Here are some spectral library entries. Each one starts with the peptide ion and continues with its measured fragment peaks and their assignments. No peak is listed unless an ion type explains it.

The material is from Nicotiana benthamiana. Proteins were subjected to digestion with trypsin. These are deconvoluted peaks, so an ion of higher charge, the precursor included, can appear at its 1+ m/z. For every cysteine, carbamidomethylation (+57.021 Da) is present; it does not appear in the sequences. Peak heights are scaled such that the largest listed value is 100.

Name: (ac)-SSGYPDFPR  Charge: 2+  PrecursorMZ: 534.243
m_z:102.055 height:11 ion:a1
m_z:120.081 height:23 ion:immonium F
m_z:136.076 height:44 ion:immonium Y
m_z:175.119 height:30 ion:y1
m_z:189.087 height:9 ion:a2
m_z:199.071 height:12 ion:b2-H2O
m_z:217.082 height:7 ion:b2
m_z:256.093 height:15 ion:b3-H2O
m_z:272.174 height:10 ion:y2
m_z:274.103 height:13 ion:b3
m_z:419.240 height:22 ion:y3
m_z:631.319 height:100 ion:y5
m_z:794.382 height:5 ion:y6
m_z:851.403 height:28 ion:y7
m_z:938.442 height:4 ion:y8
Reliability: very likely